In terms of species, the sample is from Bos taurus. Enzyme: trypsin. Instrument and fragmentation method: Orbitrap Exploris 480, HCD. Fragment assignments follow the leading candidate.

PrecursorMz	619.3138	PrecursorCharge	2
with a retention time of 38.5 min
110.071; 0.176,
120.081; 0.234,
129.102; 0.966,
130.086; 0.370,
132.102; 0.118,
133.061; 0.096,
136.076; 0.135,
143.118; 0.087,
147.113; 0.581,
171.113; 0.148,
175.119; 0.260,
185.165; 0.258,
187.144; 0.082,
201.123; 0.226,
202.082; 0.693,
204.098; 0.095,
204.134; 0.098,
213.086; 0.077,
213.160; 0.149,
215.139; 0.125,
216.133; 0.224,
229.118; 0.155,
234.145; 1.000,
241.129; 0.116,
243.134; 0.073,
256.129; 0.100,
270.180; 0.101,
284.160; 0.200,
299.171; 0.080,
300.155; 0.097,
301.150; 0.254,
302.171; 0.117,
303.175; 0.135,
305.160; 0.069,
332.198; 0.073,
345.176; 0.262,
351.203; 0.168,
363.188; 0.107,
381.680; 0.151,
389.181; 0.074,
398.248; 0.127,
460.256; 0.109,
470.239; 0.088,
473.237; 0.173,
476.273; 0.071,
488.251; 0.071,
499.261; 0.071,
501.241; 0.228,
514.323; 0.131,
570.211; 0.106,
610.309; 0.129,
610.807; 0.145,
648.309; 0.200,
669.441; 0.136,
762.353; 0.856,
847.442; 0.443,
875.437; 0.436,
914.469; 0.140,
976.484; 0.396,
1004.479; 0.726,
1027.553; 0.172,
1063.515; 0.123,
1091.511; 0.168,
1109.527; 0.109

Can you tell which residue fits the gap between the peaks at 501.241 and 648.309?
The gap amounts to 147.068; the matching residue is phenylalanine (F) at residue mass 147.068.

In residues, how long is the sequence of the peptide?
It has 10 residues.

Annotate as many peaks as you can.
147.113 (y1 +K); 234.145 (y2 +S); 363.188 (y3 +E); 476.273 (y4 +L); 501.241 (b4); 648.309 (b5 +F); 762.353 (b6 +N); 381.680 (b6 2+); 875.437 (b7 +L); 1004.479 (b8 +E); 1091.511 (b9 +S); 129.102 (y1-H2O); 130.086 (y1-NH3); 216.133 (y2-H2O); 345.176 (y3-H2O); 241.129 (b2-NH3); 847.442 (a7); 976.484 (a8); 1063.515 (a9); 610.309 (precursor-H2O 2+); 215.139 (LE-CO internal); 243.134 (LE internal); 120.081 (Imm-F); 610.807 (precursor-H2O 2+ iso1)

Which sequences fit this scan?
* TRNEFNLESK, very strong

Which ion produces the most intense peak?
m/z 234.145 is assigned as y2, that is, the last 2 residues (SK), charge 1+.

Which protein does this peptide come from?
Ras-related protein Rab-11B (RAB11B, Q3MHP2), residues 32 to 41 (shared; other genes: 1).